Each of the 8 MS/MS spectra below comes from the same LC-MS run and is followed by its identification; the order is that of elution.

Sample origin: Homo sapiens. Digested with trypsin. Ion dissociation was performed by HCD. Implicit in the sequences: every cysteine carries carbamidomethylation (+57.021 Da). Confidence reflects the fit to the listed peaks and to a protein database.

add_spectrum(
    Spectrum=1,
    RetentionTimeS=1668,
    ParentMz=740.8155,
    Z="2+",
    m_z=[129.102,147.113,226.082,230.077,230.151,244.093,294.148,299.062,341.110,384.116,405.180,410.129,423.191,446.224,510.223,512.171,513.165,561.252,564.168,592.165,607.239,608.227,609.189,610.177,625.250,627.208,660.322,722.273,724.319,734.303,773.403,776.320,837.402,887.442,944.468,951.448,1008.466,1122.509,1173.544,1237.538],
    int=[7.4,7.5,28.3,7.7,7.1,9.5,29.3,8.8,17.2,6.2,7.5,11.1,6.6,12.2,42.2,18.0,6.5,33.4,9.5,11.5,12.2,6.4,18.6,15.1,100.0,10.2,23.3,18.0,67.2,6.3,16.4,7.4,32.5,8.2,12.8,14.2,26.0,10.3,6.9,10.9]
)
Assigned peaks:
  129.102 y1-H2O
  147.113 y1
  226.082 b2-H2O
  230.077 internal-ND
  230.151 y2-CH4SO
  244.093 b2
  294.148 y2
  341.110 b3-H2O
  405.180 y3-H2O
  423.191 y3
  446.224 y4-CH4SO
  510.223 y4
  512.171 b5-H2O
  561.252 y5-CH4SO
  607.239 y5-H2O
  608.227 y5-NH3
  625.250 y5
  660.322 y6-CH4SO
  724.319 y6
  773.403 y7-CH4SO
  837.402 y7
  887.442 y8-CH4SO
  944.468 y9-CH4SO
  951.448 y8
  1008.466 y9
  1122.509 y10
  1173.544 y11-CH4SO
  1237.538 y11
Likeliest peptide: ENDNGNLVDSEM(ox)K
How sure: confident
Modifications: oxidation on M12; Explained intensity: 82%

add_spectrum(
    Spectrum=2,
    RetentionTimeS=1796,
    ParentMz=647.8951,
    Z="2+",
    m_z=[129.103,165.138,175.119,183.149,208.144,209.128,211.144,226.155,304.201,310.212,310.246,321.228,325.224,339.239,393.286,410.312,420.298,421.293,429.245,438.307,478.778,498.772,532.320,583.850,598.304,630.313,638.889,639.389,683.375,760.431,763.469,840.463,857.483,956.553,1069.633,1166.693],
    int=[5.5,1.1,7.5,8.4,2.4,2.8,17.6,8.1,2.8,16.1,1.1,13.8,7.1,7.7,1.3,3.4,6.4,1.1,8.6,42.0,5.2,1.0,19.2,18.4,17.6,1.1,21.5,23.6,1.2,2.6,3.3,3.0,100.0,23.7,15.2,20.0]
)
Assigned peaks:
  175.119 y1
  183.149 internal-PI-CO
  208.144 b2-H2O
  209.128 b2-NH3
  211.144 internal-PI
  226.155 b2
  310.212 internal-PIV
  321.228 b3-H2O
  339.239 b3
  410.312 a4
  420.298 b4-H2O
  429.245 y7^2+
  438.307 b4
  478.778 y8^2+
  532.320 y4
  583.850 y10^2+
  638.889 prec-H2O^2+
  639.389 prec-NH3^2+
  683.375 internal-PLDTQK
  760.431 y6
  763.469 b7
  840.463 y7-NH3
  857.483 y7
  956.553 y8
  1069.633 y9
  1166.693 y10
Likeliest peptide: KPIVPLDTQKR
How sure: confident
Modifications: none; Explained intensity: 91%

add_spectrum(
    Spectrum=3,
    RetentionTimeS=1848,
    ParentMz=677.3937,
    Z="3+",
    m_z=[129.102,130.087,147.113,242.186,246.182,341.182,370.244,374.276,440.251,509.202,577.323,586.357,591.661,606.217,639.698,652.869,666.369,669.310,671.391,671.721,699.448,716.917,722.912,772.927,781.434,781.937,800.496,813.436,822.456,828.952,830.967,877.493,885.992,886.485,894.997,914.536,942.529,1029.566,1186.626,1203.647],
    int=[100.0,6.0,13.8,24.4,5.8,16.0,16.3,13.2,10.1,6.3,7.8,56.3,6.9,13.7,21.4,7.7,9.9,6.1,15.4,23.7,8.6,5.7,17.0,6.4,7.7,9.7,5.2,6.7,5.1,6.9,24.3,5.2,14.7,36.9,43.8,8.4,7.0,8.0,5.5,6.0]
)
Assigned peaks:
  129.102 y1-H2O
  130.087 y1-NH3
  147.113 y1
  242.186 b2
  246.182 y2
  341.182 internal-PDK
  370.244 b3
  374.276 y3
  440.251 internal-PDKV
  586.357 y5
  639.698 y16^3+
  652.869 y11^2+
  666.369 b11^2+
  671.391 prec-H2O^3+
  671.721 prec-NH3^3+
  699.448 y6
  716.917 y12^2+
  722.912 b12^2+
  772.927 y13-NH3^2+
  781.434 y13^2+
  781.937 y13^2+ M+1
  800.496 y7
  822.456 y14-NH3^2+
  828.952 b14^2+
  830.967 y14^2+
  885.992 y15-H2O^2+
  886.485 y15-NH3^2+
  894.997 y15^2+
  914.536 y8
  942.529 b16^2+
  1029.566 y9
Likeliest peptide: LKQVEKFKDNTIPDKVK
How sure: confident
Modifications: none; Explained intensity: 90%

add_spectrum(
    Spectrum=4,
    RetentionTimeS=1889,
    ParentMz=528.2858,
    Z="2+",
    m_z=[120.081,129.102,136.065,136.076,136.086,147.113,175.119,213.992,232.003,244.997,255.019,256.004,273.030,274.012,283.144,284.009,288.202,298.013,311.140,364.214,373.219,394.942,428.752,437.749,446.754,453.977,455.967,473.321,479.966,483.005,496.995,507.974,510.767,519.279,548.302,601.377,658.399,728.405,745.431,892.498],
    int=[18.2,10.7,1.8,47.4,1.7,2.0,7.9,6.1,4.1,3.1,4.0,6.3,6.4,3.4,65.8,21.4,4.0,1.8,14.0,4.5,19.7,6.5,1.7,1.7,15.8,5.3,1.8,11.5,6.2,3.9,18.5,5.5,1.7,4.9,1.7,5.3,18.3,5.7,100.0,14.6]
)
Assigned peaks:
  120.081 F immonium
  136.076 Y immonium
  175.119 y1
  283.144 a2
  288.202 y2
  311.140 b2
  364.214 y7-H2O^2+
  373.219 y7^2+
  437.749 y8-H2O^2+
  446.754 y8^2+
  473.321 y4
  519.279 prec-H2O^2+
  601.377 y5
  658.399 y6
  728.405 y7-NH3
  745.431 y7
  892.498 y8
Likeliest peptide: YFSGQGKLR
How sure: confident
Modifications: none; Explained intensity: 74%

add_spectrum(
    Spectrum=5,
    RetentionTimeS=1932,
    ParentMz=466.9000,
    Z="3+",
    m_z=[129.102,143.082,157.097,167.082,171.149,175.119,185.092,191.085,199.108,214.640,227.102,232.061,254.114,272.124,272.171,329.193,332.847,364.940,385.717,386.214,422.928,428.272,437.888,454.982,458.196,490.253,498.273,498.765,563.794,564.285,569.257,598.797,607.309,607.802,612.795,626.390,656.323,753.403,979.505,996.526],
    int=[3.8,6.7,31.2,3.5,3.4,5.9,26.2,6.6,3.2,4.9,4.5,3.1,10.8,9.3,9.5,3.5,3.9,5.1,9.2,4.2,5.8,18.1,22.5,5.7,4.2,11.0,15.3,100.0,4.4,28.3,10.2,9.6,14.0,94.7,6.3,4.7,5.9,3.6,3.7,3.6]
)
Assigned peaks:
  157.097 a2
  167.082 b2-H2O
  175.119 y1
  185.092 b2
  199.108 internal-PE-CO
  214.640 y3^2+
  227.102 internal-PE
  254.114 b3-H2O
  272.124 b3
  272.171 y2
  385.717 y6^2+
  428.272 y3
  437.888 y11^3+
  490.253 y8-NH3^2+
  498.765 y8^2+
  564.285 y9^2+
  569.257 internal-PENLN(deam)
  598.797 y10-H2O^2+
  607.802 y10^2+
  656.323 y11^2+
  753.403 y6-NH3
  996.526 y8
Likeliest peptide: SPSMPENLN(deam)RPR
How sure: probable
Modifications: deamidation on N9; Explained intensity: 80%

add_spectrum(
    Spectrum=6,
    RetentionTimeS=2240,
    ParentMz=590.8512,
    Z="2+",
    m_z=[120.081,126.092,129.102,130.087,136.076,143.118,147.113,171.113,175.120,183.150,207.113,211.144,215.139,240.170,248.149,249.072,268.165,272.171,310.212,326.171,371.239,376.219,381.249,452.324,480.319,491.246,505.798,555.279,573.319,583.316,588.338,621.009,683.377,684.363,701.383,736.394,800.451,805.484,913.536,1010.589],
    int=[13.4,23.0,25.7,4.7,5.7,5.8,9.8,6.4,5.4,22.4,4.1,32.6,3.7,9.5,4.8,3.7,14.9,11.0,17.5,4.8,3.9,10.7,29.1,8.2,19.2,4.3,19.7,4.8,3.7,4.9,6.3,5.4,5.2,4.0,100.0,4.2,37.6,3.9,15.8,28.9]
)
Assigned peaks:
  129.102 y1-H2O
  130.087 y1-NH3
  143.118 a1
  147.113 y1
  171.113 b1
  183.150 internal-PI-CO
  211.144 internal-PI
  240.170 a2
  268.165 b2
  310.212 internal-PIV
  326.171 internal-PLD
  376.219 y3
  381.249 b3
  452.324 a4
  480.319 b4
  491.246 y4
  505.798 y9^2+
  555.279 internal-PLDTQ
  683.377 y6-H2O
  684.363 y6-NH3
  701.383 y6
  800.451 y7
  805.484 b7
  913.536 y8
  1010.589 y9
Likeliest peptide: (ac)-KPIVPLDTQK
How sure: probable
Lower-ranked matches: K(ac)PIVPLDTQK (unlikely)
Modifications: acetylation on the N-terminus; Explained intensity: 81%

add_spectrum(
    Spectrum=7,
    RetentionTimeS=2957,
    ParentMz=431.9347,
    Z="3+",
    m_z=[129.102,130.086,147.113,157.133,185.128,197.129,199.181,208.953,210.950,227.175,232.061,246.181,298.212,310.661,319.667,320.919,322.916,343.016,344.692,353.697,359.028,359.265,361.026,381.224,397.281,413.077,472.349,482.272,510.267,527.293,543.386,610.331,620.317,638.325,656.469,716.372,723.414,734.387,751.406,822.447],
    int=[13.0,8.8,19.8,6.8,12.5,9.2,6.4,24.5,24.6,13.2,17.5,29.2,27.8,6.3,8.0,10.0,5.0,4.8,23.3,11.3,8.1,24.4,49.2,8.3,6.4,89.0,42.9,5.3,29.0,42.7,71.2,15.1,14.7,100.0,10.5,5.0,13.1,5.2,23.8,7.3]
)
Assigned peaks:
  129.102 y1-H2O
  130.086 y1-NH3
  147.113 y1
  157.133 internal-IA-CO
  185.128 internal-IA
  197.129 a2
  199.181 internal-LL-CO
  227.175 internal-LL
  246.181 y2
  298.212 internal-IAL
  310.661 b5-H2O^2+
  319.667 b5^2+
  359.265 y3
  381.224 b3
  397.281 internal-ALLV
  472.349 y4
  482.272 a4
  510.267 b4
  527.293 internal-LREQ
  543.386 y5
  610.331 a5
  620.317 b5-H2O
  638.325 b5
  656.469 y6
  723.414 a6
  734.387 b6-NH3
  751.406 b6
  822.447 b7
Likeliest peptide: (pyro)-QLREQIALLVK
How sure: confident
Modifications: cyclisation to pyroglutamate on the N-terminus; Explained intensity: 68%

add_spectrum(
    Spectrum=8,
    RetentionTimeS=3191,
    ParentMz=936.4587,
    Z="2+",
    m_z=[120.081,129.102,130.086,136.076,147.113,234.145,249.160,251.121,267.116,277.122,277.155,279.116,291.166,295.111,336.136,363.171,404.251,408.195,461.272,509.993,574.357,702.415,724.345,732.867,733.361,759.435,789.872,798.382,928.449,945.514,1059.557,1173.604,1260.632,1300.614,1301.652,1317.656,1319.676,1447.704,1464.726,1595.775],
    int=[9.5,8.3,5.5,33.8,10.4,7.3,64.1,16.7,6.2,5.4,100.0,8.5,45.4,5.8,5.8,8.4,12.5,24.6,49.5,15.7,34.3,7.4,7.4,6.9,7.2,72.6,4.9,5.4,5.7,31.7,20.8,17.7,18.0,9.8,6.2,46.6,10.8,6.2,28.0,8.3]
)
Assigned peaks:
  120.081 F immonium
  129.102 y1-H2O
  130.086 y1-NH3
  136.076 Y immonium
  147.113 y1
  234.145 y2
  249.160 a2
  251.121 internal-MF-CO
  267.116 internal-YM-CO
  277.155 b2
  279.116 internal-MF
  291.166 y3
  295.111 internal-YM
  336.136 internal-MFG
  404.251 y4
  408.195 b3
  461.272 y5
  574.357 y6
  702.415 y7
  724.345 y14-NH3^2+
  732.867 y14^2+
  759.435 y8
  789.872 y15-NH3^2+
  798.382 y15^2+
  945.514 y9
  1059.557 y10
  1173.604 y11
  1260.632 y12
  1317.656 y13
  1447.704 y14-NH3
  1464.726 y14
  1595.775 y15
Likeliest peptide: LYMFGSNNWGQLGLGSK
How sure: confident
Modifications: none; Explained intensity: 91%